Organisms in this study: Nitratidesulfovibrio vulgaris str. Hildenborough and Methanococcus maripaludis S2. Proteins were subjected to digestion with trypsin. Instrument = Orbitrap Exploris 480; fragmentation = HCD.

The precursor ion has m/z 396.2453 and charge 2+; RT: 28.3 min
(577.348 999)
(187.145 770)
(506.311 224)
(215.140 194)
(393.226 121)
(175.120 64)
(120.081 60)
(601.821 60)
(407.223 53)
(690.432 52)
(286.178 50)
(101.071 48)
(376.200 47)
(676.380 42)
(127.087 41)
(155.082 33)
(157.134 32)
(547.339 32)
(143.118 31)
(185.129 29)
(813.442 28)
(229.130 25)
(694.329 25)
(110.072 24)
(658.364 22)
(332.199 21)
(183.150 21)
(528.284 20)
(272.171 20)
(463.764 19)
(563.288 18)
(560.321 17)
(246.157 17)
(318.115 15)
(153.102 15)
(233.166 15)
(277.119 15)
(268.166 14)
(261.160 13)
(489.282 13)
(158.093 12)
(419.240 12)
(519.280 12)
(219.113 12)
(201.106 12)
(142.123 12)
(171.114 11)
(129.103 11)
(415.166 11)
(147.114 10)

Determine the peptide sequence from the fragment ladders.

The 2+ precursor at m/z 396.2453 corresponds to a neutral mass of 790.476 Da.

Starting from water plus a proton (19.018), the y series reads from the C-terminus:
y1 175.120: +156.102 = R
y2 246.157: +71.037 = A
y3 393.226: +147.069 = F
y4 506.311: +113.085 = L/I
y5 577.348: +71.037 = A
y6 690.432: +113.084 = L/I
From the end of the y ladder to the whole peptide (MH+): 101.05 = T

b series, reading in from the N-terminus, initial value a proton (1.007):
b2 215.140: +214.133 = maybe L/I + T; order not shown
b3 286.178: +71.038 = A

The matched peptide is TLALFAR, calculated mass 790.470 Da. The ladders do not distinguish L from I.

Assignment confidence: 99%
Peak assignments: 120.08: imm(F); 157.13: LA-CO internal; 158.09: y1-NH3; 175.12: y1; 185.13: LA internal; 187.15: a2; 215.14: b2; 219.11: FA internal; 229.13: y2-NH3; 233.17: LF-CO internal; 246.16: y2; 261.16: LF internal; 268.17: b3-H2O; 286.18: b3; 332.20: ALF internal; 376.20: y3-NH3; 393.23: y3; 489.28: y4-NH3; 506.31: y4; 560.32: y5-NH3; 577.35: y5; 690.43: y6
Probable second peptide in the scan: IGPLFEIHEKFPR/4 at m/z 396.48, with 171.11: b2; 272.17: y2; 419.24: y3; 547.34: y4; 676.38: y5; 813.44: y6